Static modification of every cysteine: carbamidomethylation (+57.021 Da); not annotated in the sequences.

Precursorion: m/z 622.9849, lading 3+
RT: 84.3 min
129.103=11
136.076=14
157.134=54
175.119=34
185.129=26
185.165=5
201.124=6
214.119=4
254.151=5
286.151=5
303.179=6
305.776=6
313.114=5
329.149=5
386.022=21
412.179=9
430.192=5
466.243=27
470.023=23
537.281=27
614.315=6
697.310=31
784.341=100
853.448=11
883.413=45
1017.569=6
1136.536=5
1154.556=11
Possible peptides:
#1 AIVNDTVGTLVSCAYQR (confidence 99%)
Mods: only the fixed ones
Monoisotopic mass: 1865.9305 Da
Precursor error: +1.2 ppm
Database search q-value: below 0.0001
Source protein: Hexokinase (HXK, Q969A8)
Protein's organism: Toxoplasma gondii
Neutral mass: 1865.933 Da
Order not shown by the fragments: A1-I2, V3-T6, G8-L10
Ions assigned:
129.103=11 (?)
136.076=14 (imm(Y))
157.134=54 (a2+)
175.119=34 (y1+)
185.129=26 (b2+)
185.165=5 (?)
201.124=6 (int. TV)
214.119=4 (int. VN)
254.151=5 (?)
286.151=5 (y2-NH3+)
303.179=6 (y2+)
305.776=6 (?)
313.114=5 (?)
329.149=5 (int. VND)
386.022=21 (?)
412.179=9 (?)
430.192=5 (int. VNDT)
466.243=27 (y3+)
470.023=23 (?)
537.281=27 (y4+)
614.315=6 (b6+)
697.310=31 (y5+)
784.341=100 (y6+)
853.448=11 (b9-H2O+)
883.413=45 (y7+)
1017.569=6 (?)
1136.536=5 (?)
1154.556=11 (y10+)

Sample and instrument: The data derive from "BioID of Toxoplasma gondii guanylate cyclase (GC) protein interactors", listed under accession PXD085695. The sample analysed here came from Toxoplasma gondii RH. Conditions of this sample: strain: RH; material: tachyzoites (purified from human foreskin fibroblasts); treatment: biotin 160 µM; time: 18 h; medium: D10 medium on human foreskin fibroblasts; extract: streptavidin pull-down of biotinylated proteins, on-bead trypsin digest. Digestion of the proteins employed trypsin. Note that the instrument was Q Exactive.